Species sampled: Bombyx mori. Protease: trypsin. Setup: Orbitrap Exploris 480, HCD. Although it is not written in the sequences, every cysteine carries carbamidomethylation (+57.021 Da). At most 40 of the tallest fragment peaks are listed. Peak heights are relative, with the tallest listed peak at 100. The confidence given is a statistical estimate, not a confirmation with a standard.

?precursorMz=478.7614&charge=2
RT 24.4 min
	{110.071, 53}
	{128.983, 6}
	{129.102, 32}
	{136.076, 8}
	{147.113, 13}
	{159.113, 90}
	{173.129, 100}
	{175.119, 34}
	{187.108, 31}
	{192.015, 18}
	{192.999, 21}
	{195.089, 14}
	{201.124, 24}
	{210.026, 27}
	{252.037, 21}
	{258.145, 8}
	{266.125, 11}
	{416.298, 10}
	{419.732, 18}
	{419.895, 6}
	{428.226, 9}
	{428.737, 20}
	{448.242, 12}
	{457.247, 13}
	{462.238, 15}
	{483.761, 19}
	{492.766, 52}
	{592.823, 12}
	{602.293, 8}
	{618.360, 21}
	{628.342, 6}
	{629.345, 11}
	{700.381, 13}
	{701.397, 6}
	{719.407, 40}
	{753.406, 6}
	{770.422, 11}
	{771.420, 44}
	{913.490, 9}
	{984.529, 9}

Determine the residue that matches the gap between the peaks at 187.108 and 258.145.
Measured gap 71.037 versus residue mass 71.037: a match to alanine (A).

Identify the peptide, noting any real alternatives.
SVAASLHSGK
Certainty: 99%

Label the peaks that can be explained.
y1: 147.11
y4: 428.23
y6: 628.34
y8: 770.42
b2: 187.11
b3: 258.15
y1-H2O: 129.10
a2: 159.11
immonium H: 110.07

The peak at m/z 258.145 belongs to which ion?
m/z 258.145, ion b3, the first 3 residues (SVA), charge 1+.

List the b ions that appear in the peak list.
b2 and b3.

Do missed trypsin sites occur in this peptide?
Zero missed sites.

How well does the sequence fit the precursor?
The error is -0.5 ppm relative to the theoretical m/z of 478.7616.